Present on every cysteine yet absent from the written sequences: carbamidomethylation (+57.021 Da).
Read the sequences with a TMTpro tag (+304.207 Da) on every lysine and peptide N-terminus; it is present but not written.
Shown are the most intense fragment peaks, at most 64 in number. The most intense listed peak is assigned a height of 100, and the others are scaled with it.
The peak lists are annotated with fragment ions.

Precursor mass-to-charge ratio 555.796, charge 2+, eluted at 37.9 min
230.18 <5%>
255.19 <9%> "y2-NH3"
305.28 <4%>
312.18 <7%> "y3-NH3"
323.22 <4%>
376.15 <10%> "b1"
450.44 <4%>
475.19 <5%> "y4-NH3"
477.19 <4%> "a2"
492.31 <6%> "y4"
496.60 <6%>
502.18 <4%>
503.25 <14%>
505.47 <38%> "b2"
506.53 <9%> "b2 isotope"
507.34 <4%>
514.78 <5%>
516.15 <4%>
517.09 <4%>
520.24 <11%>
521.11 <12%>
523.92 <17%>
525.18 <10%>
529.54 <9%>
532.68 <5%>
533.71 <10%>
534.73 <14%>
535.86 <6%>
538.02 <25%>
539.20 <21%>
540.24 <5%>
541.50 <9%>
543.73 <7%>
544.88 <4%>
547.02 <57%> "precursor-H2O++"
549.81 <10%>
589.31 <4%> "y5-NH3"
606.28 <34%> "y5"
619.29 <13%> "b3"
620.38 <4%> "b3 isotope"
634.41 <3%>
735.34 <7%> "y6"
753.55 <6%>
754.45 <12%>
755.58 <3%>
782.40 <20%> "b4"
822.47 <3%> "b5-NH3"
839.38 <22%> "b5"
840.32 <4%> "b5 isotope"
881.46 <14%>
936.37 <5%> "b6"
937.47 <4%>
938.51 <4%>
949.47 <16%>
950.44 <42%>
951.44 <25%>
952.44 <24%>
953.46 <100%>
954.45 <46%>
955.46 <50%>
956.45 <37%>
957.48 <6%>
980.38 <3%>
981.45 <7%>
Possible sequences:
1. AENYGPR, probability 99%
Matched intensity: 29%
Source protein: Intracellular hyaluronan-binding protein 4 (HABP4, Q5JVS0)

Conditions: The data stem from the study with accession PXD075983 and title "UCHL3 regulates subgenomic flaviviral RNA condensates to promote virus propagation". The sample comes from Homo sapiens. Sample conditions: strain: HEK293; material: streptavidin pulldown of cell lysate; extract: biotinylated proteins (BASU proximity labelling, streptavidin enrichment); mixed conditions: ZIKV sfRNA-BoxB or control RNA motif, Zika virus or mock infection. The sample was digested using trypsin. Which instrument and fragmentation? Q Exactive HF and CID. Fragments were measured at unit resolution, so match them within 0.5 m/z.